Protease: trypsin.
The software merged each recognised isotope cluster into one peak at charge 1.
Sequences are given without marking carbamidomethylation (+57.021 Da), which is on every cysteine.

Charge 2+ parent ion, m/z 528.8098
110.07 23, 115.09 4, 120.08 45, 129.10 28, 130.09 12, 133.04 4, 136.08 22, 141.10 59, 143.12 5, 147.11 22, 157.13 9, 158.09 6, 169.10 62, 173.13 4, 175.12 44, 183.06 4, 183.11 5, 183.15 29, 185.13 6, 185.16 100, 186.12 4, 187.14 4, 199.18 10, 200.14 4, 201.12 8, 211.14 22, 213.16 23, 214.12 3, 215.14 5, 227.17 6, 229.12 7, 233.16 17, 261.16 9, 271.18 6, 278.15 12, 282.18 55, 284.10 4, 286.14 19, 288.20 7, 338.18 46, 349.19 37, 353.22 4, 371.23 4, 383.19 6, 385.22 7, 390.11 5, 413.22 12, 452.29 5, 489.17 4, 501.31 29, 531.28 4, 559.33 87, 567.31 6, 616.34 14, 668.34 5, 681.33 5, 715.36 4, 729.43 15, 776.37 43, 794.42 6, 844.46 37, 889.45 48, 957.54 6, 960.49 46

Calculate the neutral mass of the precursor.
1055.605 Da, found by subtracting 1.00728 from the m/z and multiplying the difference by 2.

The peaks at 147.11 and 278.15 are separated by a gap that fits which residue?
Between the peaks lies a gap of 131.04, matching methionine (M), for which the residue mass is 131.04.

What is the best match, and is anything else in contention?
VLDGIPIAMK
Conf.: high, 99%

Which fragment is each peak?
a2 at 185.16 | y5 at 559.33 | internal PIA at 282.18 | y3 at 349.19 | y8 at 844.46 | y1-18 at 129.10 | b2 at 213.16 | y1 at 147.11 | internal LDG at 286.14 | y7 at 729.43 | y1-17 at 130.09 | internal PIAM at 413.22 | y2 at 278.15 | internal DGIP at 383.19 | y9 at 957.54

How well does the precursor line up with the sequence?
A theoretical m/z of 528.8097 puts the error at +0.1 ppm.

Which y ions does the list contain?
y1, y2, y3, y5, y7, y8 and y9.